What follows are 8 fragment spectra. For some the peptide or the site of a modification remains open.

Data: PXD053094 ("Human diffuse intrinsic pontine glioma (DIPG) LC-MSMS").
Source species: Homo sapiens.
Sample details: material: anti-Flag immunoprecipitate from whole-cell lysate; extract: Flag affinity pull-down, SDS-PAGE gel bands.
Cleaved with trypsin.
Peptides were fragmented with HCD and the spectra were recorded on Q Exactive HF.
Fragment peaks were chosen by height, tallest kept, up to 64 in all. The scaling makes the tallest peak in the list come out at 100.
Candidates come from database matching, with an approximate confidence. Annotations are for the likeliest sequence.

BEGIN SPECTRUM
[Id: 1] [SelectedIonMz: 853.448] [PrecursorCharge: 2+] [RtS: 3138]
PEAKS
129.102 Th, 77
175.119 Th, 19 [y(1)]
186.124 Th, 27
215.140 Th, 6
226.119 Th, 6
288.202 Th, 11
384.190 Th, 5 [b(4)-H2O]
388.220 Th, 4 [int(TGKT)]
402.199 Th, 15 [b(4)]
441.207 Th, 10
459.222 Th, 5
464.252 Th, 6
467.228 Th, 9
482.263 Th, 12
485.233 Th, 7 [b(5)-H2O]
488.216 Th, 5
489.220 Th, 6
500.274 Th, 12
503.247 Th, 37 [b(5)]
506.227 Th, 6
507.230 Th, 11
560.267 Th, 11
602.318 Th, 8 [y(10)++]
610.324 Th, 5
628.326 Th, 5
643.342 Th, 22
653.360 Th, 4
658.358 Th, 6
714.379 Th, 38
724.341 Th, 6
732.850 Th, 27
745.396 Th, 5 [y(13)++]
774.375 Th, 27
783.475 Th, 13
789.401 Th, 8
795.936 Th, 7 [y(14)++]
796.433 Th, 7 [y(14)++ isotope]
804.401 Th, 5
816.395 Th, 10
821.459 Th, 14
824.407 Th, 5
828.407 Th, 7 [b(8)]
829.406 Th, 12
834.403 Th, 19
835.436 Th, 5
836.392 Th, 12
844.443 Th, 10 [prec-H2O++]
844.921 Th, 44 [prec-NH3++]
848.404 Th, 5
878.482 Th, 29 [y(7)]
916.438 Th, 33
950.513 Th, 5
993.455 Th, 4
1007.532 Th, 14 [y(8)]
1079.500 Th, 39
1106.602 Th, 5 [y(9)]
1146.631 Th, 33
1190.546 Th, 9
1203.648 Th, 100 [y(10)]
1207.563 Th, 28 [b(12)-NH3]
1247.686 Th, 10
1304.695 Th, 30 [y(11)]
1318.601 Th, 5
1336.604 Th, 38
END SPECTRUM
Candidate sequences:
1. DTGKTPVEPEVAIH(+57.02)R, probability 45%
2. DTGKTPVEPE(+57.02)VAIHR, probability 25%
The site of the modification is ambiguous.

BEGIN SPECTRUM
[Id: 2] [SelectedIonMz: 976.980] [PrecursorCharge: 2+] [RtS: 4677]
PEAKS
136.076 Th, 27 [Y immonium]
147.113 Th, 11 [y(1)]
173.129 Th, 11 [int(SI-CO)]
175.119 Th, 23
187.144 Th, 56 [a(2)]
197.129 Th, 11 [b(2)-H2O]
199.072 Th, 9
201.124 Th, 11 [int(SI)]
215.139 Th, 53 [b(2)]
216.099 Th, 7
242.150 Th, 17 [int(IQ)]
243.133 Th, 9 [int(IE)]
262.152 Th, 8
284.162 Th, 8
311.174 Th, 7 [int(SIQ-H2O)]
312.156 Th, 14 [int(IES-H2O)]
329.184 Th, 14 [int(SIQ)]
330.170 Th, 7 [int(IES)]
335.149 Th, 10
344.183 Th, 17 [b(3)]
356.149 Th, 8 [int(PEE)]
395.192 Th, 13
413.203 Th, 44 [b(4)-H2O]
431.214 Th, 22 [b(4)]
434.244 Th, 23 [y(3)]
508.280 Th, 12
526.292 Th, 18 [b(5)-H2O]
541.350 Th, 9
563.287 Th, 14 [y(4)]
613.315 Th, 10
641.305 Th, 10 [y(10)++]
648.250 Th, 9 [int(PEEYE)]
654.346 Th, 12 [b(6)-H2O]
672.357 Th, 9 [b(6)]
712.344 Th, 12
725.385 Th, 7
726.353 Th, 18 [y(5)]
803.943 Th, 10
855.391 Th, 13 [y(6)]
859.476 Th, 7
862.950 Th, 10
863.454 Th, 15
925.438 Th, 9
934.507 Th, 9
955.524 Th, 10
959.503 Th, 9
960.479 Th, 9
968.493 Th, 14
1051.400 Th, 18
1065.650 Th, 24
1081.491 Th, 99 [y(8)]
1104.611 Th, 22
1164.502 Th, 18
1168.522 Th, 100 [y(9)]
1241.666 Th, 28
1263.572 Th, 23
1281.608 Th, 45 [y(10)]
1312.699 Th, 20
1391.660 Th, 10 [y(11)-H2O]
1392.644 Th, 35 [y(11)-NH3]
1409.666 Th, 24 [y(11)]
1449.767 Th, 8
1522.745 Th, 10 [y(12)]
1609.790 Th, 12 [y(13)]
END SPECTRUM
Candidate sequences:
1. TIESIQLSPEEYEC(+71.04)LK, probability 75%

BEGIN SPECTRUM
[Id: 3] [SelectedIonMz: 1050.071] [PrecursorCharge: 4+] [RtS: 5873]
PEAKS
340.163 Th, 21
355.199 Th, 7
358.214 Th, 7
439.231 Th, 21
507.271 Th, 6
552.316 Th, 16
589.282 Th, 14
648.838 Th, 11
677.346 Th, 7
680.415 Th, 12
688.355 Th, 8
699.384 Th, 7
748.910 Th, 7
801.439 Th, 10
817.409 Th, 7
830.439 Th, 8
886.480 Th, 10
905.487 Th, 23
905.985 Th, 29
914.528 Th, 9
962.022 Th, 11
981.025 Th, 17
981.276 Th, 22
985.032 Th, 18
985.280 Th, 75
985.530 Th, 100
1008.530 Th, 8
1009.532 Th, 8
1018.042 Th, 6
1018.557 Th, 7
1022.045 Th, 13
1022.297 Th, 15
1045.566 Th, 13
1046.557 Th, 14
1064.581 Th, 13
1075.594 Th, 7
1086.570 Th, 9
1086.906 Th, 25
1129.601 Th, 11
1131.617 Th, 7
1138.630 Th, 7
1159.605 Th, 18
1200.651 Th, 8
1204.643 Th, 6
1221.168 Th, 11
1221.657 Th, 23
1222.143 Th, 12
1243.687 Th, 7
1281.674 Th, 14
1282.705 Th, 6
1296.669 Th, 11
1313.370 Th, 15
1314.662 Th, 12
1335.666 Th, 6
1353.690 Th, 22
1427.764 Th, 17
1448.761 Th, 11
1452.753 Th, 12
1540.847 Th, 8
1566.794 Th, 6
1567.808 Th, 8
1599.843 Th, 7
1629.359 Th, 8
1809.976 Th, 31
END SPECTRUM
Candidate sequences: no confident match

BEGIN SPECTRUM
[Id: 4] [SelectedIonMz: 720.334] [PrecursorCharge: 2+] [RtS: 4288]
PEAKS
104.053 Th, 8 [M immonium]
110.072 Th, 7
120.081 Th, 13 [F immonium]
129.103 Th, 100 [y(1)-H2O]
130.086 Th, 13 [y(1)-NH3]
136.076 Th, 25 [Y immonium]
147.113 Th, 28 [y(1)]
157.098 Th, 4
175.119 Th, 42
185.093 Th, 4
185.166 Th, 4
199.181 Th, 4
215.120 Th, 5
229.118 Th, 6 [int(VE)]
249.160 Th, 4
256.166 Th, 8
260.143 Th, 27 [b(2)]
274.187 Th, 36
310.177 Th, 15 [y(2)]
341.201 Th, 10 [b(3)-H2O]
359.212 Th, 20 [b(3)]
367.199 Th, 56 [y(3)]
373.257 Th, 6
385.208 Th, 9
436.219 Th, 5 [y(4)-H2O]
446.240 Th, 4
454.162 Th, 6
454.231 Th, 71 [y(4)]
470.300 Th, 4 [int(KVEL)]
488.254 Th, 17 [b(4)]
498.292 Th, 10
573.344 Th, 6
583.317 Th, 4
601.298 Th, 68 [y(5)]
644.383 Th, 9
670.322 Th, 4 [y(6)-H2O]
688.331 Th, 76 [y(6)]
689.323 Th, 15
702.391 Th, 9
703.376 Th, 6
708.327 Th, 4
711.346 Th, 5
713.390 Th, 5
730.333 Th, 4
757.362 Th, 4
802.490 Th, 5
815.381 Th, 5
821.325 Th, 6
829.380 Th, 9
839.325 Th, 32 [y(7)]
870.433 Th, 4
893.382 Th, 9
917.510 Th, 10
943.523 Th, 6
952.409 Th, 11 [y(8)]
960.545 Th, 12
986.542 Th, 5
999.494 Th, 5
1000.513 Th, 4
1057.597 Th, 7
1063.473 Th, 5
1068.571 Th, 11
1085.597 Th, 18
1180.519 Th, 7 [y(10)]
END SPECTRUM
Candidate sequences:
1. MKVELC(+47.98)SFSGYK, probability 90%

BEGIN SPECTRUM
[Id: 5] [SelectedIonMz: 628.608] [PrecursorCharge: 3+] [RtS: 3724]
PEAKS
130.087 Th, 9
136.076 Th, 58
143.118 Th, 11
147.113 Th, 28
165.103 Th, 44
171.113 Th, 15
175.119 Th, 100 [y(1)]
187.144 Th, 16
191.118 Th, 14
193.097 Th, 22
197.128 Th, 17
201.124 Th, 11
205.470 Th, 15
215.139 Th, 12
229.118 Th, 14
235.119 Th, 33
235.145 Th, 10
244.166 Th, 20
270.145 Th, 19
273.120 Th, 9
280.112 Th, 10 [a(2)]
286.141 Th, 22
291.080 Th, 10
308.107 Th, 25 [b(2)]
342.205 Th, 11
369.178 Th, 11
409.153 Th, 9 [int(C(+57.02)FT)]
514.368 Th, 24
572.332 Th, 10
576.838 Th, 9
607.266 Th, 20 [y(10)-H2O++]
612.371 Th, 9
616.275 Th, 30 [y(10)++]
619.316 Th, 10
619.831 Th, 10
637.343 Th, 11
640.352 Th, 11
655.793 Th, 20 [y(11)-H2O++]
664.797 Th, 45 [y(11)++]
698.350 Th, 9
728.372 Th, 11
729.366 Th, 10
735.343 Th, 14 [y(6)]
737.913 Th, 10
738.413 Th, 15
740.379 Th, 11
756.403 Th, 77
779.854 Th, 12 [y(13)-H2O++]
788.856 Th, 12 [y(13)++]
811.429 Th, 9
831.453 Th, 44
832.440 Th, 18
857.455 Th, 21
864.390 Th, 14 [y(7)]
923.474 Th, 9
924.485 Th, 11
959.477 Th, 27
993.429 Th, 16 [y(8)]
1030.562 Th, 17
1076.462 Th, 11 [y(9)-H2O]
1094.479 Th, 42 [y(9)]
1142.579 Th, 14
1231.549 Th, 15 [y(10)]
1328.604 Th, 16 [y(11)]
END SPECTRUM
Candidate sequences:
1. FC(+57.02)FTPHTEEGC(+71.04)LSER, probability 70%

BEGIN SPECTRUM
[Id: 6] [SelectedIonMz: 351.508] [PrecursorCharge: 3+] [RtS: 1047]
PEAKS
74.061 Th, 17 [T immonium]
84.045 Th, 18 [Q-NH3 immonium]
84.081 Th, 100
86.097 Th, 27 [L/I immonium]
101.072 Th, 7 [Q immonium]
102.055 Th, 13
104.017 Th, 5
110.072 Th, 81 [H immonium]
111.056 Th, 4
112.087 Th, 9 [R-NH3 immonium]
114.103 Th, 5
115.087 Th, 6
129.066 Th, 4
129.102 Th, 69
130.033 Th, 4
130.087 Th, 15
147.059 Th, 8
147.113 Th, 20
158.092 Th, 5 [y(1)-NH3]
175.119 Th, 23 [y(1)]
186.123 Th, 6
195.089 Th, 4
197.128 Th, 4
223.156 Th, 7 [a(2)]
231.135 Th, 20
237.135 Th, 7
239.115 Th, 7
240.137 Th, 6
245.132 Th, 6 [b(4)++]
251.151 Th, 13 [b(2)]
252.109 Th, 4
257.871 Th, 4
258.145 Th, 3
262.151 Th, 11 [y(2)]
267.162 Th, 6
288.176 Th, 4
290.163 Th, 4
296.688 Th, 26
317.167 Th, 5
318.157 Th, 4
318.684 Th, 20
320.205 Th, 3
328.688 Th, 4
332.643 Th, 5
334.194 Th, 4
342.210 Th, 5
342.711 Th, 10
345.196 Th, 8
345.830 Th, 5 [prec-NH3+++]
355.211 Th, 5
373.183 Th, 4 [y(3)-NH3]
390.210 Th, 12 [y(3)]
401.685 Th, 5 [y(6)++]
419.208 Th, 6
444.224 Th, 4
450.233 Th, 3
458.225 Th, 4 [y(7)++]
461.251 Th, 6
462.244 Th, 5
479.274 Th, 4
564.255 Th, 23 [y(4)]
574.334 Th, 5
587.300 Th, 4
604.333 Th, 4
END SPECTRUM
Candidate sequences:
1. HLTHC(+71.04)QSR, probability 75%

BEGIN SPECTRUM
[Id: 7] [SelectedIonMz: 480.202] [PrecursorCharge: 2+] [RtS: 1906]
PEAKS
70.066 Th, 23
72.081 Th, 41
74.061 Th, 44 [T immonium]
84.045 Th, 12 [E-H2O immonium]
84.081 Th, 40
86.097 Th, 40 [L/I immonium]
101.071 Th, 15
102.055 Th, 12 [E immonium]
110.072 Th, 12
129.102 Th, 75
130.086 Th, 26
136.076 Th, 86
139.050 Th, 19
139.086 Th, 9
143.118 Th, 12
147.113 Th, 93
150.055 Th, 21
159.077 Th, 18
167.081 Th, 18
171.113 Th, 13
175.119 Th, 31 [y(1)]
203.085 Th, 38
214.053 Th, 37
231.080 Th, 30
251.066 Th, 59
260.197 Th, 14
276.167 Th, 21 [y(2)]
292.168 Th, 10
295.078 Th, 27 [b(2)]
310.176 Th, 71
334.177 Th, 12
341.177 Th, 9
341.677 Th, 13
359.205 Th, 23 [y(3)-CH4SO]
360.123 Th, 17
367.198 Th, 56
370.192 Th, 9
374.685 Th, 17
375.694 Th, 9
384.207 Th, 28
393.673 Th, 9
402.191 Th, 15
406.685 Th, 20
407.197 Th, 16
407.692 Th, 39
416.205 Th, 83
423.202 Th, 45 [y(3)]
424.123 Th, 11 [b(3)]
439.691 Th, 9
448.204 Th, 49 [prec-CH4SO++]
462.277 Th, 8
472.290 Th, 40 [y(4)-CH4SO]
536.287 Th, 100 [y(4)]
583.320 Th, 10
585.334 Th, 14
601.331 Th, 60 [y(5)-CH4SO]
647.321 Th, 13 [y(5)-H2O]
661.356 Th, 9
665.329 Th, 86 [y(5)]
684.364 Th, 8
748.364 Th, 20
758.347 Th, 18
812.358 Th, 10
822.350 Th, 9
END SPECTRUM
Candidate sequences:
1. M(+31.99)MEIM(+15.99)TR, probability 50%
2. MM(+31.99)EIM(+15.99)TR, probability 40%
The site of the modification is ambiguous.

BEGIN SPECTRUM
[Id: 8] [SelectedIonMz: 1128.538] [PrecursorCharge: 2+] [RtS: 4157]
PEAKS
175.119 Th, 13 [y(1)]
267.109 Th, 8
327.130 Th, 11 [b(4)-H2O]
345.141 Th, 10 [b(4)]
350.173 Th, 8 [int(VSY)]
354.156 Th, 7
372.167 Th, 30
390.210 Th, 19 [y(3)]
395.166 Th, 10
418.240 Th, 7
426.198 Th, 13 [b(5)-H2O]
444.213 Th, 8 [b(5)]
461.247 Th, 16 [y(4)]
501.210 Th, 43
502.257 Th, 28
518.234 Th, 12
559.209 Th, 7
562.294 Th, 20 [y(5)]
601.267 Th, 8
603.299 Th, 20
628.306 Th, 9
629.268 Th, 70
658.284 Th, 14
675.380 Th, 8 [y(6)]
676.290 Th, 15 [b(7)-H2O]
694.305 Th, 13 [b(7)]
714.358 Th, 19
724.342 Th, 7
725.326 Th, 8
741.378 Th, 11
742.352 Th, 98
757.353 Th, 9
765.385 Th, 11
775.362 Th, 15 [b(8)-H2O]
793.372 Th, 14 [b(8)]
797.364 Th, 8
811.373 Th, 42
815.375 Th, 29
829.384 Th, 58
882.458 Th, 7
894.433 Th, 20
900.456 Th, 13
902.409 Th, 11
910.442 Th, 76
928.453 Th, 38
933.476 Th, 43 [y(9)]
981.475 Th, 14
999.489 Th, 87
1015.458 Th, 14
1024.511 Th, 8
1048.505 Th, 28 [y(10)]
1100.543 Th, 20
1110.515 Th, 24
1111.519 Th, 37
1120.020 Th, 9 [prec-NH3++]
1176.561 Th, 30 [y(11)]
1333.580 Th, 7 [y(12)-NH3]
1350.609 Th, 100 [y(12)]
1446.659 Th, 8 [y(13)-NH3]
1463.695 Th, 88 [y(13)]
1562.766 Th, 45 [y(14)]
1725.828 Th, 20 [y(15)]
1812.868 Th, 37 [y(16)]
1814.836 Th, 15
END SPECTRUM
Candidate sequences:
1. AGDTVSYVIC(+71.04)QDGSNLTASQR, probability 90%